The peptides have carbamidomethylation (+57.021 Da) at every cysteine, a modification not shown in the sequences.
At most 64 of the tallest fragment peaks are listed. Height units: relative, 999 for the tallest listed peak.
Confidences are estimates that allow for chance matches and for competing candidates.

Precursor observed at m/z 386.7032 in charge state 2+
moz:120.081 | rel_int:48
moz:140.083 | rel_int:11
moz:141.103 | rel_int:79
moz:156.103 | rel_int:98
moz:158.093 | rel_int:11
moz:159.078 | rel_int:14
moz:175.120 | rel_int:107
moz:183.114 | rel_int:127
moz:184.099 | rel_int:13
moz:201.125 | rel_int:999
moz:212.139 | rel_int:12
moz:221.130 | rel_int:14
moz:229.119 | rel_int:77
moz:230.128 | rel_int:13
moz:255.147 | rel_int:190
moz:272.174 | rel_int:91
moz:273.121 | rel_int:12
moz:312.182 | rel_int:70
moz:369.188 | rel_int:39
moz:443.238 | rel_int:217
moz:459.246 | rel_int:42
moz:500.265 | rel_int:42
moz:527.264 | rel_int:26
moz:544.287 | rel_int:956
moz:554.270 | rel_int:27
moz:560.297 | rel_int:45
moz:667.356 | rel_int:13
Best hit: DITGNPR
Confidence in the match: 95%
Modified residues: none
Monoisotopic mass: 771.3875 Da
Intensity explained: 81%
Bond coverage: 4 of 6
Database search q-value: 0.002
Order not fixed by the main ion series: D1-I2, G4-N5
Peak labels: y1 at 175.120, y2 at 272.174, y4 at 443.238, y5 at 544.287, b2 at 229.119, y1-NH3 at 158.093, y2-NH3 at 255.147, y3-NH3 at 369.188, y5-NH3 at 527.264, a2 at 201.125, int TG at 159.078, int TGN at 273.121

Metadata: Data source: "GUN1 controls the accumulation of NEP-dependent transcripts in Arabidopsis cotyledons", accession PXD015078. Taxon: Arabidopsis thaliana. Sample details: strain: Col-0; genotype: wild type; material: seedlings (cotyledons); treatment: lincomycin; time: 6 days after sowing; extract: soluble protein fraction. Digestion enzyme: trypsin. The measurements were made on Q Exactive.